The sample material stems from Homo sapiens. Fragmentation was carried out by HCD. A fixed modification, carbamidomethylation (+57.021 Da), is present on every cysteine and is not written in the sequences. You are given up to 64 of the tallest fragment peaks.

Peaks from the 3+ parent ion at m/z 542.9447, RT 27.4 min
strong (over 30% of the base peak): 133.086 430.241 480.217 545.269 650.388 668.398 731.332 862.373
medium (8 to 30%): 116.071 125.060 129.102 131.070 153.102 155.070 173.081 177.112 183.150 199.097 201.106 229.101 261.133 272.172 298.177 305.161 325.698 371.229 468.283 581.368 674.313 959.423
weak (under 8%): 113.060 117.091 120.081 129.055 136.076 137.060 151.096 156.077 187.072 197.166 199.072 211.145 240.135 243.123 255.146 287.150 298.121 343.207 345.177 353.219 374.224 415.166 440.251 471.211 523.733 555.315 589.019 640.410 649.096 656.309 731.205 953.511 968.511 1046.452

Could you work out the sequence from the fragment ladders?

The precursor at m/z 542.9447 with charge 3+ has a neutral mass of 1625.812 Da.

y series, reading in from the C-terminus, initial value water plus a proton (19.018):
y2 272.172: +253.154 = tentatively P + R, order unknown
y3 343.207: +71.035 = A
y4 430.241: +87.034 = S
y5 545.269: +115.028 = D
y6 674.313: +129.044 = E
y7 731.332: +57.019 = G
y8 862.373: +131.041 = M
y9 959.423: +97.050 = P
y10 1046.452: +87.029 = S
From the last y ion to the intact peptide (MH+): 580.37 = a gap of unknown composition

b ions in order from the N-terminus, measured from a proton (1.007):
b? 371.229: +370.222 = a gap of unknown composition
b? 468.283: +97.054 = P
b? 581.368: +113.085 = L/I
b? 668.398: +87.030 = S
b? 953.511: +285.113 = a gap of unknown composition

Result: [370.222]PLSPMGEDSA[253.154], incomplete where a mass is shown. Any L could be I.

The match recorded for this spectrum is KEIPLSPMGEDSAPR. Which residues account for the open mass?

The gap of 370.222 is KEI, calculated 370.222.
The gap of 253.154 is PR, calculated 253.154.
Calculated mass 1625.808 Da; observed 1625.812 Da.

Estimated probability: 0.99
Fragment annotation:
| m/z | ion |
|---|---|
| 177.112 | b3-H2O 2+ |
| 183.150 | internal IP-CO |
| 187.072 | internal GE |
| 201.106 | internal PM-CO |
| 211.145 | internal IP |
| 229.101 | internal PM |
| 240.135 | b2-H2O |
| 255.146 | y2-NH3 |
| 272.172 | y2 |
| 298.177 | internal PLS |
| 325.698 | b6-H2O 2+ |
| 343.207 | y3 |
| 353.219 | b3-H2O |
| 371.229 | b3 |
| 374.224 | b7-H2O 2+ |
| 415.166 | internal PMGE |
| 430.241 | y4 |
| 468.283 | b4 |
| 471.211 | y9-H2O 2+ |
| 480.217 | y9 2+ |
| 523.733 | y10 2+ |
| 545.269 | y5 |
| 581.368 | b5 |
| 650.388 | b6-H2O |
| 668.398 | b6 |
| 674.313 | y6 |
| 731.332 | y7 |
| 862.373 | y8 |
| 953.511 | b9 |
| 959.423 | y9 |
| 1046.452 | y10 |